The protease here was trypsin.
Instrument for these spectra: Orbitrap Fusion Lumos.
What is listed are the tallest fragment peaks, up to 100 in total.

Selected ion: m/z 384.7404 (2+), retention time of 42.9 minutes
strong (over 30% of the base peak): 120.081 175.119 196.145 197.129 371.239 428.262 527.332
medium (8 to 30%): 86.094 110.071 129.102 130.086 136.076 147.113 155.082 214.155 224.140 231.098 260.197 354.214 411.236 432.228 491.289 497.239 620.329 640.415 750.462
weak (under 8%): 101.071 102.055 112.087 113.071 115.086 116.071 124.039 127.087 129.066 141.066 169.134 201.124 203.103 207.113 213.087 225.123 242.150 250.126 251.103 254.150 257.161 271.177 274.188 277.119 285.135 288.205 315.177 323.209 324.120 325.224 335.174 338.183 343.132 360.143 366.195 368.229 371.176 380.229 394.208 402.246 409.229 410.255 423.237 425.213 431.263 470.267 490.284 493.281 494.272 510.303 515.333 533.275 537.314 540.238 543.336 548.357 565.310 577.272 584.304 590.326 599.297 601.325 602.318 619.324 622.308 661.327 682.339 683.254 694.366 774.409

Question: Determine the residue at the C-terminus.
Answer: Arginine [R].

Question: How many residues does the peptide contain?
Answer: Number of residues: 7.

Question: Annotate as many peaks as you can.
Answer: 101.071 is a1 | 112.087 is imm(R-NH3) | 127.087 is internal-GP-CO | 155.082 is internal-GP | 169.134 is internal-PV-CO | 175.119 is y1 | 197.129 is internal-PV | 214.155 is a2 | 224.140 is b2-H2O | 225.123 is b2-NH3 | 242.150 is b2 | 254.150 is internal-VGP | 257.161 is y2-NH3 | 274.188 is y2 | 323.209 is b3-H2O | 354.214 is y3-NH3 | 371.239 is y3 | 380.229 is b4-H2O | 410.255 is y4-H2O | 411.236 is y4-NH3 | 428.262 is y4 | 510.303 is y5-NH3 | 527.332 is y5 | 640.415 is y6

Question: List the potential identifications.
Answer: QLVGPVR (99%)